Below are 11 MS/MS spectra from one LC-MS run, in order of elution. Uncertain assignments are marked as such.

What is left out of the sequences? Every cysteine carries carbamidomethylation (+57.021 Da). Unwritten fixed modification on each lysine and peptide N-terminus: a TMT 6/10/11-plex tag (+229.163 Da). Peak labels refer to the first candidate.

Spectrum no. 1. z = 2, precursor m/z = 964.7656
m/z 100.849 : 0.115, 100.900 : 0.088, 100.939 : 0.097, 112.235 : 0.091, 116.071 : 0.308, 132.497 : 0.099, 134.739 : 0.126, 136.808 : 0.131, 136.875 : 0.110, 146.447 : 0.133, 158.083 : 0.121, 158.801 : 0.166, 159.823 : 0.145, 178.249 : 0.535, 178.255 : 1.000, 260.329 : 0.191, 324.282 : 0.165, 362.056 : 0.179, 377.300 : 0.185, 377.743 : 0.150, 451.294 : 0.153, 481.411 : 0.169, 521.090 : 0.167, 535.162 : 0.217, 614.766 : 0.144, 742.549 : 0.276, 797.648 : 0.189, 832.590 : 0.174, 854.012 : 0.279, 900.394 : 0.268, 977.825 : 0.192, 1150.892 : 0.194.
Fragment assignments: -
Sequences that fit: no peptide assigned

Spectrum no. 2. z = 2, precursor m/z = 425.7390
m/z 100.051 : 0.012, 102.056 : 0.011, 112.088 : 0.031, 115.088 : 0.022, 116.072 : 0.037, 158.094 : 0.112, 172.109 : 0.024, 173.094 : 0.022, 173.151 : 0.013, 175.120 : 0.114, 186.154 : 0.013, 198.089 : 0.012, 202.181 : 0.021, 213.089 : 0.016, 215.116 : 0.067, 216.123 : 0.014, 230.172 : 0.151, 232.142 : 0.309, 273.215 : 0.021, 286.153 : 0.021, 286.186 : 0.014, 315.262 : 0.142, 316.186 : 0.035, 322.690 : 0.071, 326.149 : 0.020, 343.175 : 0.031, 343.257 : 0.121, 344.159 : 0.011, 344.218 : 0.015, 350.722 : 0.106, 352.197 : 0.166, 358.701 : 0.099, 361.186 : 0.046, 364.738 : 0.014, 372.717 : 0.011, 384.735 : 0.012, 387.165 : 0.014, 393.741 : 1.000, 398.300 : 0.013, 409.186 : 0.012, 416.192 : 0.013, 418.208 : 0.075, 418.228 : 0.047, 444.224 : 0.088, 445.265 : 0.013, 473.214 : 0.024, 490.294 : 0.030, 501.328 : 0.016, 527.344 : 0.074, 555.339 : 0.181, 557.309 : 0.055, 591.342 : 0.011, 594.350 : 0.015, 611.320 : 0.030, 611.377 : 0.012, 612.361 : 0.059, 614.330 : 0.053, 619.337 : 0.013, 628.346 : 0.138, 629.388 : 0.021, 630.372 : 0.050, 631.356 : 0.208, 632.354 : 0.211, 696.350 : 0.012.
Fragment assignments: -
Sequences that fit: no peptide assigned

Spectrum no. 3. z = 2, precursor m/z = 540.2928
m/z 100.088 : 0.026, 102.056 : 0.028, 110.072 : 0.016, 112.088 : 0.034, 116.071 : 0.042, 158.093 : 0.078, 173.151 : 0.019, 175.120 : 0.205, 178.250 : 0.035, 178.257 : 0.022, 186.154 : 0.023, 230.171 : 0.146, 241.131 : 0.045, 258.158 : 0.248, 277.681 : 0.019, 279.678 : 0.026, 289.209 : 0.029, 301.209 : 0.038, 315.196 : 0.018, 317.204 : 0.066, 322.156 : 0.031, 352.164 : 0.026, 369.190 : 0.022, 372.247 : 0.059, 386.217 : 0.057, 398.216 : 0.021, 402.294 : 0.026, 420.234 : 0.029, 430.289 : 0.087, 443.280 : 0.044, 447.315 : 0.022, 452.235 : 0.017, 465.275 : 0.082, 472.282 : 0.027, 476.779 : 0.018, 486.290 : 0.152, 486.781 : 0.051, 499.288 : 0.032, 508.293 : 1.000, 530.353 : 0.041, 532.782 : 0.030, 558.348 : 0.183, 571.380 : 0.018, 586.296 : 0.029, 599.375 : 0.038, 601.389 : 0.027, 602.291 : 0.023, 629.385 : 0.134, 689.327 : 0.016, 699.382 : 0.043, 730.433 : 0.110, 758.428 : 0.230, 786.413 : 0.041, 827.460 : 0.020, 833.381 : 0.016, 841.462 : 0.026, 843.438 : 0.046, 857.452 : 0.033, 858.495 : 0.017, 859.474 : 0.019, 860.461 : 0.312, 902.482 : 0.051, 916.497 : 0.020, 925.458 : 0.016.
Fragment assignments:
- 102.056: immonium E
- 112.088: immonium R-NH3
- 158.093: y_1-NH3
- 175.120: y_1
- 230.171: tag ion
- 258.158: y_2-CH4SO
- 289.209: a_1
- 317.204: b_1
- 322.156: y_2
- 402.294: a_2
- 430.289: b_2
- 508.293: parent-CH4SO 2+
- 530.353: a_3
- 558.348: b_3
- 586.296: y_5-CH4SO
- 601.389: a_4
- 629.385: b_4
- 699.382: y_6-CH4SO
- 730.433: a_5
- 758.428: b_5
- 841.462: b_6-CH4SO
Sequences that fit:
#1 SLQAEM(+15.99)R | 0.85
Formula: C41[13C]4H79N12[15N]O15S; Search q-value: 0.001

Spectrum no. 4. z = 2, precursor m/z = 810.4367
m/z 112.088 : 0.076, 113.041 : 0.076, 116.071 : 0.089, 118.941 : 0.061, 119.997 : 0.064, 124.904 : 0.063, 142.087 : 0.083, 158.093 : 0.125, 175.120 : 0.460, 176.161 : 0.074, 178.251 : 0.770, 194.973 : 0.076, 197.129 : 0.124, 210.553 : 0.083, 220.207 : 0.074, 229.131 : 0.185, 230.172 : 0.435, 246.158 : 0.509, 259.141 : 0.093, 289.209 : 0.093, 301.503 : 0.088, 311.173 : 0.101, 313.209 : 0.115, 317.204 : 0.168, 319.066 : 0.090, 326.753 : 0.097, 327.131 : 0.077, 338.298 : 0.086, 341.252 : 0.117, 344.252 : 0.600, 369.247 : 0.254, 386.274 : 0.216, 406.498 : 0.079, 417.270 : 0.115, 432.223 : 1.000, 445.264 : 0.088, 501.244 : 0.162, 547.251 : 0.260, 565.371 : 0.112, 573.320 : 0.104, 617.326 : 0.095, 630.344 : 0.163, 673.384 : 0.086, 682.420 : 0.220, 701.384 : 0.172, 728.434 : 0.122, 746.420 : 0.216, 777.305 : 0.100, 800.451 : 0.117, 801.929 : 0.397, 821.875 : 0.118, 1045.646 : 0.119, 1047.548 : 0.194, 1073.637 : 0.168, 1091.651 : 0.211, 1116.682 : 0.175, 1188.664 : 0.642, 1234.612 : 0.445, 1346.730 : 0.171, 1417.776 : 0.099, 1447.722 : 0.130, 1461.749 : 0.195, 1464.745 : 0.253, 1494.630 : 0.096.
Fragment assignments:
- 112.088: immonium R-NH3
- 158.093: y_1-NH3
- 175.120: y_1
- 230.172: tag ion
- 259.141: y_2-NH3
- 289.209: a_1
- 317.204: b_1
- 417.270: a_2
- 445.264: b_2
- 573.320: b_3
- 630.344: b_4
- 673.384: a_5
- 701.384: b_5
- 800.451: b_6
- 801.929: parent-NH3 2+
- 1047.548: y_10
Sequences that fit:
#1 SQQGAVSSQEITR | 0.85
Formula: C63[13C]4H115N20[15N]O25; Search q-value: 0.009

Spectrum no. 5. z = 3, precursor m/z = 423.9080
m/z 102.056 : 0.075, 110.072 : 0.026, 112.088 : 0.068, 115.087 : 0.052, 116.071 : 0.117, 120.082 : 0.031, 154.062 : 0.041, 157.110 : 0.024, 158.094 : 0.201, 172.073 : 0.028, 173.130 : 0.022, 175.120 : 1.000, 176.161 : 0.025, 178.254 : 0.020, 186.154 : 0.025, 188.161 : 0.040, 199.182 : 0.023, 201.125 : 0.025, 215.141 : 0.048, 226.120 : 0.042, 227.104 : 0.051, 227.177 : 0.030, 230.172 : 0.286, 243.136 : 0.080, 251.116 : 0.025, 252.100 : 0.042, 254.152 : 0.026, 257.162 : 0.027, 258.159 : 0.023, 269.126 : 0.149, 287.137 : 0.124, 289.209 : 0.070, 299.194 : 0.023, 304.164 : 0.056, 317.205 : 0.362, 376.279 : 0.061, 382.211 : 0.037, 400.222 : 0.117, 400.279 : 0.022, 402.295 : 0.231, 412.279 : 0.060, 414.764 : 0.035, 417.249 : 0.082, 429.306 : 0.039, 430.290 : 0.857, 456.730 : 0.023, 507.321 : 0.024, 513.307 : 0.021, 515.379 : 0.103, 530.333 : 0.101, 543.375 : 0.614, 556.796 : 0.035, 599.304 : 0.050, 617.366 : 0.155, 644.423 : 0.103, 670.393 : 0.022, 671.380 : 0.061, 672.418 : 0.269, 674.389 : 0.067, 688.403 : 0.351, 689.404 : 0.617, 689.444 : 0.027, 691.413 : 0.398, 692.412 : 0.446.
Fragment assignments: -
Sequences that fit: no confident match

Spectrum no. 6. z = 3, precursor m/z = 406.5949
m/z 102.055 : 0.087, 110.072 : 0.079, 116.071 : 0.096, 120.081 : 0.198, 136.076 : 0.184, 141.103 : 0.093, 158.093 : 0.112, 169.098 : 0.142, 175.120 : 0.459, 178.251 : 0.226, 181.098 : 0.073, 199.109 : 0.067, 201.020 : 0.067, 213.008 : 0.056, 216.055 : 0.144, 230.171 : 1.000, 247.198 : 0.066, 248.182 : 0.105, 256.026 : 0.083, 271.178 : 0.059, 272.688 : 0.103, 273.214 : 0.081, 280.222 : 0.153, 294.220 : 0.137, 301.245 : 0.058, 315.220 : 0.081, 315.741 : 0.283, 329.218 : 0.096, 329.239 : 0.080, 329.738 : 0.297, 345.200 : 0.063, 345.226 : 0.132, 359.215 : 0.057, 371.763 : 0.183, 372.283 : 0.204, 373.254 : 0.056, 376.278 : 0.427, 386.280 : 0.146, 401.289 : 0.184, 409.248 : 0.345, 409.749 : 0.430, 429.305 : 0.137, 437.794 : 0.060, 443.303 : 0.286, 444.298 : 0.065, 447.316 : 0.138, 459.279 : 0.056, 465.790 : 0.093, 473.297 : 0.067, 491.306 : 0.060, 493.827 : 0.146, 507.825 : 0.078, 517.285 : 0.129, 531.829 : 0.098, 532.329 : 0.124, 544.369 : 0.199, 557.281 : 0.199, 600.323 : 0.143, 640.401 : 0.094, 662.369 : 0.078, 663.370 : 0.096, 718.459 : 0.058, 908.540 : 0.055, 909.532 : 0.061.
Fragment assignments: -
Sequences that fit: no confident match

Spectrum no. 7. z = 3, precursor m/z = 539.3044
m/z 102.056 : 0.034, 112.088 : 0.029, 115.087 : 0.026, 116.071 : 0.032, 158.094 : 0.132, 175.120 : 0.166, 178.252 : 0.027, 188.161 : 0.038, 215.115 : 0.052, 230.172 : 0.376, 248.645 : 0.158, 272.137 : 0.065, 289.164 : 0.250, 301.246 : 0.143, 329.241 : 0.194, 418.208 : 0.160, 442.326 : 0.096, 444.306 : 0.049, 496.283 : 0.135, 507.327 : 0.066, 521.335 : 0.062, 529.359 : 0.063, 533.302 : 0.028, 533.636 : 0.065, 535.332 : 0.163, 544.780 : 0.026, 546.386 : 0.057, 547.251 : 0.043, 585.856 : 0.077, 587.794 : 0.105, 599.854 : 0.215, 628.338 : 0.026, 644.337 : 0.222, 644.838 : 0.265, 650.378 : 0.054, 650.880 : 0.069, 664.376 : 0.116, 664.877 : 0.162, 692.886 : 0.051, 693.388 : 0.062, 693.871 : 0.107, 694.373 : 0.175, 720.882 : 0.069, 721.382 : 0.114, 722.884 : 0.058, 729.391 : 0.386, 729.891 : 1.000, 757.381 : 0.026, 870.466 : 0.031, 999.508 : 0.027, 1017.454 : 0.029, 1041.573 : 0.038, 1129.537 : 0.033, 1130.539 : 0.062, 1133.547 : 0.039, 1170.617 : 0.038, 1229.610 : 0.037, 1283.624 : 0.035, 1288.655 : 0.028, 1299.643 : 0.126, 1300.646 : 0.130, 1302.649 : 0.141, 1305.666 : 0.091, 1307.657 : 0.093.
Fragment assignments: -
Sequences that fit: no peptide assigned

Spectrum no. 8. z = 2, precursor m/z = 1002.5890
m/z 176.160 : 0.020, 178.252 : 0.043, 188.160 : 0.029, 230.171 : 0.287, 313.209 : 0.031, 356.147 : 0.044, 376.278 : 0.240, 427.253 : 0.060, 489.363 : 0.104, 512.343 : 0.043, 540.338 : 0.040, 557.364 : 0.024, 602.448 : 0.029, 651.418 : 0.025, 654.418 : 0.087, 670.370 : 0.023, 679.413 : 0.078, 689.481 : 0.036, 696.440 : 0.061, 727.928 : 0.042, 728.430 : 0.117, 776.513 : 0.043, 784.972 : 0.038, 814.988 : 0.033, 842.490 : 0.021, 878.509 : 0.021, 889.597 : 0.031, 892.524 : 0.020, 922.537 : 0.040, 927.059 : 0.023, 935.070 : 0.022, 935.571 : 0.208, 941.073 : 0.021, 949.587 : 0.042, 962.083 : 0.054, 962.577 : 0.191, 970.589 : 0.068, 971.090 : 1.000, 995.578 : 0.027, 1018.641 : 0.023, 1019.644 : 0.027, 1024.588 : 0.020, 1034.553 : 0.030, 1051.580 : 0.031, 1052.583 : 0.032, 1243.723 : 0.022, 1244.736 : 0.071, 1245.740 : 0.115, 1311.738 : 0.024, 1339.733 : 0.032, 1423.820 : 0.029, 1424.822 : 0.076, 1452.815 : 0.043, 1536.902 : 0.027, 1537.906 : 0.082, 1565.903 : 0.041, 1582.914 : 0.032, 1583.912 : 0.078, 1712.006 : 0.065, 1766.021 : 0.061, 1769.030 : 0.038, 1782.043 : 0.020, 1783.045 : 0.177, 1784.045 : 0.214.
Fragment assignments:
- 230.171: tag ion
- 376.278: y_1
- 427.253: b_2-CH4SO
- 489.363: y_2
- 540.338: b_3-CH4SO
- 602.448: y_3
- 689.481: y_4
- 696.440: b_4-CH4SO
- 776.513: y_5
- 889.597: y_6
- 922.537: b_6-CH4SO
- 970.589: parent-CH4SO 2+
- 1018.641: y_7
- 1019.644: y_7 M+1
- 1051.580: b_7-CH4SO
- 1052.583: b_7-CH4SO M+1
- 1244.736: y_9
Sequences that fit:
#1 M(+15.99)NLRPEEISSIIK | 0.90
Formula: C82[13C]8H156N20[15N]2O26S; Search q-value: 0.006

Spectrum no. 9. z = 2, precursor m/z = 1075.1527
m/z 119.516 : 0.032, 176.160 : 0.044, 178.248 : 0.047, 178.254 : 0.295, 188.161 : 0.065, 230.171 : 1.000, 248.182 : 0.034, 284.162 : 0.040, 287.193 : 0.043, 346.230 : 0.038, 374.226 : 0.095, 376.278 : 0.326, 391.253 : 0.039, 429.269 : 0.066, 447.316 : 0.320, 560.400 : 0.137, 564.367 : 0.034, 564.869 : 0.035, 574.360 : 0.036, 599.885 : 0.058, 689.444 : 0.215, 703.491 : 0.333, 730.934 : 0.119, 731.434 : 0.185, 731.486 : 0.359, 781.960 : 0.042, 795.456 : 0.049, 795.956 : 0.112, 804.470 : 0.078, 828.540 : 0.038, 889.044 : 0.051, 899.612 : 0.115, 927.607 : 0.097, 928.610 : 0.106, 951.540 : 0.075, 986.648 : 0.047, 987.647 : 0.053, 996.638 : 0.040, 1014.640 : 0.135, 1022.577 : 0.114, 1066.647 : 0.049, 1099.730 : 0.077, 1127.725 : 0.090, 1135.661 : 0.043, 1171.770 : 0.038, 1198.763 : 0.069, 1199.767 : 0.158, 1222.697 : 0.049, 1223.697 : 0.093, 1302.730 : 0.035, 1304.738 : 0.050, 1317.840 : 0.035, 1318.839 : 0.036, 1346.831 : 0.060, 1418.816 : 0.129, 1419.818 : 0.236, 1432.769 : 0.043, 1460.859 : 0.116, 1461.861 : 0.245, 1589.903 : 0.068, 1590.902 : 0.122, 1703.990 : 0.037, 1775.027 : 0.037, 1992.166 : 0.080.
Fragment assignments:
- 230.171: tag ion
- 284.162: internal-PVS
- 287.193: b_1
- 346.230: a_2
- 374.226: b_2
- 376.278: y_1
- 447.316: y_2
- 560.400: y_3
- 564.367: b_7 2+
- 564.869: b_7 2+ M+1
- 599.885: b_8 2+
- 689.444: y_4
- 703.491: a_3
- 730.934: b_10 2+
- 731.434: b_10 2+ M+1
- 731.486: b_3
- 795.456: b_11 2+
- 804.470: y_5
- 828.540: b_4
- 899.612: a_5
- 927.607: b_5
- 928.610: b_5 M+1
- 951.540: y_6
- 986.648: a_6
- 987.647: a_6 M+1
- 996.638: b_6-H2O
- 1014.640: b_6
- 1022.577: y_7
- 1066.647: parent-NH3 2+
- 1099.730: a_7
- 1127.725: b_7
- 1135.661: y_8
- 1198.763: b_8
- 1222.697: y_9
- 1304.738: y_10-NH3
- 1418.816: y_11
- 1460.859: b_10
- 1589.903: b_11
- 1590.902: b_11 M+1
Sequences that fit:
#1 GSKPVSLAFDEIAK | 0.99
Formula: C90[13C]12H168N19[15N]3O27; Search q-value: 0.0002

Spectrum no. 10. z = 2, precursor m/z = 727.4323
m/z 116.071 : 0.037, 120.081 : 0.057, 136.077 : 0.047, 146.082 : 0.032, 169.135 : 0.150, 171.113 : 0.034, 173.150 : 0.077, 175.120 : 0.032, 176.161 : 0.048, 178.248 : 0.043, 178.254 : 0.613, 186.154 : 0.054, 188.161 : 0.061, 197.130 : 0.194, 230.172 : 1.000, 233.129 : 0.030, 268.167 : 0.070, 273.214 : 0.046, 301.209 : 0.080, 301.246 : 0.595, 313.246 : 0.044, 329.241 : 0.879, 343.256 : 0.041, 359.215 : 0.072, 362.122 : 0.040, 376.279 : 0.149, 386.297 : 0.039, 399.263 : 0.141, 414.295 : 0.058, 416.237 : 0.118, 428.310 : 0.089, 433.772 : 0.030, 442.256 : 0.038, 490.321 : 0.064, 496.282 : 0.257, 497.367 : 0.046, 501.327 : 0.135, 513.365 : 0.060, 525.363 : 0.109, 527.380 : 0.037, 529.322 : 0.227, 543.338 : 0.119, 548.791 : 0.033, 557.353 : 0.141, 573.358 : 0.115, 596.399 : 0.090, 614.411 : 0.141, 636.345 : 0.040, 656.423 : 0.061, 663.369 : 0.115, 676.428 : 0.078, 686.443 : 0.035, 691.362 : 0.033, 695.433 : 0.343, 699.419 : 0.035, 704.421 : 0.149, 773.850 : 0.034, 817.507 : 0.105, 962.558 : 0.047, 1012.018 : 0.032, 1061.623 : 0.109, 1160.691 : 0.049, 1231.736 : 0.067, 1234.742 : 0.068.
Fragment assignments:
- 120.081: immonium F
- 230.172: tag ion
- 301.246: a_1
- 329.241: b_1
- 376.279: y_1
- 428.310: b_2
- 490.321: y_2
- 557.353: b_3
- 573.358: y_3-CH4SO
- 676.428: a_4
- 686.443: y_4-CH4SO
- 695.433: parent-CH4SO 2+
- 704.421: b_4
- 817.507: b_5
- 962.558: y_6-CH4SO
- 1061.623: y_7-CH4SO
Sequences that fit:
#1 VVEFLM(+15.99)NK | 0.90
Formula: C61[13C]8H114N12[15N]2O17S; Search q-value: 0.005

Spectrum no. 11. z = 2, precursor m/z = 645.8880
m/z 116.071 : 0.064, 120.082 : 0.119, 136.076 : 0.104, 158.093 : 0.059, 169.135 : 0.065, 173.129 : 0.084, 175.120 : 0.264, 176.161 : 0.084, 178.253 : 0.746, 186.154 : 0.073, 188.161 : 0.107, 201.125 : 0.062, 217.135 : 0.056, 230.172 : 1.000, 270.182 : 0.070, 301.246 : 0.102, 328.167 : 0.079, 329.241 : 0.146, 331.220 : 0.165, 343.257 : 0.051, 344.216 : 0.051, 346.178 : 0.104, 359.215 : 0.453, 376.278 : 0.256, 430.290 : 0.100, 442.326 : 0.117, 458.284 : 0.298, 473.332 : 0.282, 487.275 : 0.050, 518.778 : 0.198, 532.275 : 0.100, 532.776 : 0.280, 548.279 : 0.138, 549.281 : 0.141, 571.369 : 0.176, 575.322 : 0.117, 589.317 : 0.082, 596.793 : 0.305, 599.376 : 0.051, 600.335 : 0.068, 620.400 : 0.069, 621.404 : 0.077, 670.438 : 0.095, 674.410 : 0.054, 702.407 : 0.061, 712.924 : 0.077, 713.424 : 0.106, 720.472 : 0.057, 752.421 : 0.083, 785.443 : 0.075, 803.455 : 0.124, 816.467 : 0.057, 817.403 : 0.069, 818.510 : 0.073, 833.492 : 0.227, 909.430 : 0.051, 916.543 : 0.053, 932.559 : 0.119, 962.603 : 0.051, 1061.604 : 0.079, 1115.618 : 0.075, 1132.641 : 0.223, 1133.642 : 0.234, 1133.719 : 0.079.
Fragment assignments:
- 120.082: immonium F
- 158.093: y_1-NH3
- 175.120: y_1
- 230.172: tag ion
- 328.167: internal-PFT-H2O
- 331.220: a_1
- 346.178: internal-PFT
- 359.215: b_1
- 430.290: a_2
- 458.284: b_2
- 674.410: a_4
- 702.407: b_4
- 785.443: b_5-H2O
- 803.455: b_5
- 816.467: y_7-NH3
- 833.492: y_7
- 916.543: b_6
- 932.559: y_8
Sequences that fit:
#1 EVPFTLSLR | 0.90
Formula: C57[13C]4H100N13[15N]O16; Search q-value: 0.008

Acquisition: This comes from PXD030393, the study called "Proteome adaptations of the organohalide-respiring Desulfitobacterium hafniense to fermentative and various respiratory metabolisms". Source species: Desulfitobacterium hafniense DCB-2. Recorded for this sample: strain: DCB-2; material: cells; extract: OFF-Gel peptide fraction; fraction: 07. Cleaved with trypsin. Fragmentation was carried out by HCD, with Orbitrap Fusion Lumos as the instrument.